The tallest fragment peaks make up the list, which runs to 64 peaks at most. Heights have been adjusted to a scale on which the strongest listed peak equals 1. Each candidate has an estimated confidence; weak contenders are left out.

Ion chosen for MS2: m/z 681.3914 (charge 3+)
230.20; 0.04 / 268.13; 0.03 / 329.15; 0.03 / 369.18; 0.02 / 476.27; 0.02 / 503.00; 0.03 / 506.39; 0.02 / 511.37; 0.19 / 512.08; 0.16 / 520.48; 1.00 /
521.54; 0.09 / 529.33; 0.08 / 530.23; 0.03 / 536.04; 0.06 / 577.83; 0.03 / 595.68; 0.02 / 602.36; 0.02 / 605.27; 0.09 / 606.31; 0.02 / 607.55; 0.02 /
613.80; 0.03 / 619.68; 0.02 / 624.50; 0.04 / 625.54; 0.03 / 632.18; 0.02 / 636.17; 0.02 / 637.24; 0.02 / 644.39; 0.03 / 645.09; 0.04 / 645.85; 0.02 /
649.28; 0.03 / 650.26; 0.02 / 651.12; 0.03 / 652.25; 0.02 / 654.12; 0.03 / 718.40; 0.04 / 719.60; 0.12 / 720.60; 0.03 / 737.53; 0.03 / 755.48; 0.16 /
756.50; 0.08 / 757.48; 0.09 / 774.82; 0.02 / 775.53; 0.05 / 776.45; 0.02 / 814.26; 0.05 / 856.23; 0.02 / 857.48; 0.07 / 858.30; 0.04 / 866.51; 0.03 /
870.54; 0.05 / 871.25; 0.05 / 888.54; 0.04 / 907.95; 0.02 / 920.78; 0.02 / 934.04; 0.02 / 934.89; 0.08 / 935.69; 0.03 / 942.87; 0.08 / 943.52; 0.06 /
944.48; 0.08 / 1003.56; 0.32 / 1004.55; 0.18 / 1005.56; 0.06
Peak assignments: 529.33 y4, 755.48 y6, 520.48 y8 2+, 577.83 y9 2+, 719.60 y12 2+, 857.48 y14 2+, 329.15 b1, 476.27 b2, 605.27 b3, 718.40 b4, 775.53 b5, 888.54 b6, 1003.56 b7, 644.39 b9 2+, 511.37 y4-H2O or y8-H2O 2+, 757.48 b11 2+ or b5-H2O, 530.23 y4 isotope, 606.31 b3 isotope, 756.50 y6 isotope, 776.45 b5 isotope, 1004.55 b7 isotope
Best hit: [TMT6plex]-VFELGLDQRPELLQR
ID confidence: very high, 99%
Alternatives: none close
Formula: C89[13C]4H153N24[15N]O26 | Mass error: +0.0 ppm | Matched intensity: 62% | Protein's organism: Pelagomonas calceolata

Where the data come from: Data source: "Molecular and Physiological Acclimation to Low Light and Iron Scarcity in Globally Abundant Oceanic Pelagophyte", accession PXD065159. Taxon: Pelagomonas calceolata. Conditions of this sample: strain: CCMP1756; material: cells; medium: Aquil synthetic seawater; mixed conditions: iron replete, deplete and resupply at high and low light, day and night, plus pooled reference; fraction: 3. Proteins were digested with trypsin. Spectra were recorded on LTQ Orbitrap Velos using CID fragmentation. The fragment scans are low resolution (about ±0.5 m/z).